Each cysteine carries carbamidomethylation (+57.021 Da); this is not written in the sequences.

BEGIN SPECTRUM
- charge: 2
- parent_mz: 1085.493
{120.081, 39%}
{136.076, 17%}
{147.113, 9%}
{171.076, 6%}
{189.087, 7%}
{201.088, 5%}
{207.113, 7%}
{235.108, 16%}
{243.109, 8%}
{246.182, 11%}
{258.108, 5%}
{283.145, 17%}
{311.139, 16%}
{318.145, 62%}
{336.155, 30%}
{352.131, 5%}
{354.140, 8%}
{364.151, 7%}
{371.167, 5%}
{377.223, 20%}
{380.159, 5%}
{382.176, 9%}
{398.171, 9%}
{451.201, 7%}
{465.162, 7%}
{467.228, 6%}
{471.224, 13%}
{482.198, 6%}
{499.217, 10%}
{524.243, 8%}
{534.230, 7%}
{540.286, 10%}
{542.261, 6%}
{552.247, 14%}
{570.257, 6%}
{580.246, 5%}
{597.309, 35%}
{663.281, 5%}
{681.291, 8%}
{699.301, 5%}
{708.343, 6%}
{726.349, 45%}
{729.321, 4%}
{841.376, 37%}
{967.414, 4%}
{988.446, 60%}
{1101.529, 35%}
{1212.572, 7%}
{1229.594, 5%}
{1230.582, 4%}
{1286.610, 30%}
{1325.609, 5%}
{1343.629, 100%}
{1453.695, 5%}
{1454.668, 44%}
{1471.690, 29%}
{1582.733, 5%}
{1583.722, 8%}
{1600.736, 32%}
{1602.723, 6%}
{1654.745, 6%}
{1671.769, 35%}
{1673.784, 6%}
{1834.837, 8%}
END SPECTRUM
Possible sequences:
* TSFYAEQGGQIFDEGYMVK (0.99)
Modifications: none
Chemical formula: C98H140N22O32S
Calculated monoisotopic mass: 2168.9725 Da
Share of listed intensity explained: 92%
Bonds covered: 17 of 18
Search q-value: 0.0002
Protein's organism: Trichoplusia ni
Order taken from the database: T1-S2
Peak assignments: y12 at 1343.629 | b3-18 at 318.145 | y8 at 988.446 | y6 at 726.349 | y13-17 at 1454.668 | imm F at 120.081 | y7 at 841.376 | y9 at 1101.529 | y15 at 1671.769 | y5 at 597.309 | y14 at 1600.736 | b3 at 336.155 | y11 at 1286.610 | y13 at 1471.690 | y3 at 377.223 | internal-FY-28 at 283.145 | imm Y at 136.076 | internal-FY at 311.139 | internal-SF at 235.108 | b5-18 at 552.247 | a4 at 471.224 | y2 at 246.182 | y4 at 540.286 | b4 at 499.217 | internal-FYA at 382.176 | internal-SFY at 398.171 | y1 at 147.113 | y16 at 1834.837 | internal-QGG at 243.109 | b6-18 at 681.291 | internal-YAE at 364.151 | internal-GYMV at 451.201 | y10-17 at 1212.572 | internal-SF-28 at 207.113 | b2 at 189.087 | internal-DEGY at 465.162 | y15-17 at 1654.745 | y6-18 at 708.343 | b5 at 570.257 | y9-18^2+ at 542.261 | b2-18 at 171.076 | y12-18 at 1325.609 | y10 at 1229.594 | b6 at 699.301 | internal-AE at 201.088 | internal-EQ at 258.108 | internal-GYM at 352.131 | internal-QGGQ at 371.167 | y14-18 at 1582.733 | internal-SFY-18 at 380.159

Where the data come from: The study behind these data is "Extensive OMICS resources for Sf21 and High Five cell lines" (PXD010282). The study's record names Spodoptera frugiperda and Trichoplusia ni. The sample: strain: High Five; material: cells; extract: tryptic peptides, high pH reversed-phase prefractionated; method: MaxQuant Andromeda peak list, HCD FTMS. Enzymatic digestion was performed using trypsin. Fragment peaks have been charge-reduced to 1+ wherever their charge could be determined.